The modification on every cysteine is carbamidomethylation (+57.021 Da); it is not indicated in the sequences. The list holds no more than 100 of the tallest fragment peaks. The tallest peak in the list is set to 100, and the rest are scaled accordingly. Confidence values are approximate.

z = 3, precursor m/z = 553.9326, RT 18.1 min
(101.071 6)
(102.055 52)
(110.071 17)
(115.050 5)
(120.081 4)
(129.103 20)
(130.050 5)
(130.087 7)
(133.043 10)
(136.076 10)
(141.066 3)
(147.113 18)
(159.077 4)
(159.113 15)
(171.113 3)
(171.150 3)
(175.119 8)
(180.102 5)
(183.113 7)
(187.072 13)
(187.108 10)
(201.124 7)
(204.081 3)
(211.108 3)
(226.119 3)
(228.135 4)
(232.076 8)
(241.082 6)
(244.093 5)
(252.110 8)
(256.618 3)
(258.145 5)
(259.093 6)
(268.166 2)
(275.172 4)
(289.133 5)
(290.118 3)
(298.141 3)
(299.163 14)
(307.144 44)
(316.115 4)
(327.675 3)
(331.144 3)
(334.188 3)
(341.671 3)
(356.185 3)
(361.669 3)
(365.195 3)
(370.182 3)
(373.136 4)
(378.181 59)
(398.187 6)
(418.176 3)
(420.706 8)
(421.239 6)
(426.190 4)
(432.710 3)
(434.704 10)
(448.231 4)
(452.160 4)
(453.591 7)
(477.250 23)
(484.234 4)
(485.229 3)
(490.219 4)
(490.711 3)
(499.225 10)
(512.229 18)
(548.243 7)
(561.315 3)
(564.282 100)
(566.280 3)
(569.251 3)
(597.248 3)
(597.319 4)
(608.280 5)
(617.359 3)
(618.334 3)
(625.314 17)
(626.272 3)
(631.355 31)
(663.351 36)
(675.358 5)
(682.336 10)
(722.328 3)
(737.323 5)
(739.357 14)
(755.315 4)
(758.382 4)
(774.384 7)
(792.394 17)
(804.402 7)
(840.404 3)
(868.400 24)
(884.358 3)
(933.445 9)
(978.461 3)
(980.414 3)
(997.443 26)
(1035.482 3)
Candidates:
* LM[Oxidation]HNLGGEEVSVACK 85%
* LMH[Oxidation]NLGGEEVSVACK 15%
The site of the modification is ambiguous.
Molecular formula: C68H114N20O24S2; Mass error: +0.2 ppm; Matched intensity: 79%; Bond coverage: 12 of 14; Neutral mass: 1658.776 Da; Specificity: one end was not made by the enzyme; Order taken from the database: L1-H3
Peak labels (best match): 102.055 E immonium; 110.071 H immonium; 115.050 internal-GG; 129.103 y1-H2O; 130.087 y1-NH3; 133.043 C(cam) immonium; 147.113 y1; 159.077 internal-GE-CO; 159.113 internal-VS-CO; 171.113 internal-LG; 187.072 internal-GE; 187.108 internal-VS; 204.081 internal-AC-CO; 228.135 internal-NL; 232.076 internal-AC; 241.082 internal-EE-H2O; 244.093 internal-GGE; 252.110 internal-HN; 256.618 b4++; 258.145 internal-SVA; 259.093 internal-EE; 289.133 y2-H2O; 290.118 y2-NH3; 307.144 y2; 316.115 internal-GEE; 331.144 internal-VAC; 334.188 b3-CH4SO; 341.671 b6++; 361.669 b7-NH3++; 365.195 internal-HNL; 370.182 b7++; 373.136 internal-GGEE; 378.181 y3; 398.187 b3; 418.176 internal-SVAC; 426.190 b8-NH3++; 434.704 b8++; 448.231 b4-CH4SO; 477.250 y4; 484.234 a4; 490.219 b9-H2O++; 490.711 b9-NH3++; 499.225 b9++; 512.229 b4; 561.315 b5-CH4SO; 564.282 y5; 597.319 a5; 618.334 b6-CH4SO; 625.314 b5; 663.351 y6; 675.358 b7-CH4SO; 682.336 b6; 722.328 b7-NH3; 739.357 b7; 774.384 y7-H2O; 792.394 y7; 804.402 b8-CH4SO; 840.404 a8; 868.400 b8; 933.445 b9-CH4SO; 978.461 y9; 980.414 b9-NH3; 997.443 b9; 1035.482 y10

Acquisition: Sample from Mus musculus. Experimental condition: material: blood plasma. Protein digestion was performed with trypsin. Fragmentation was done with HCD.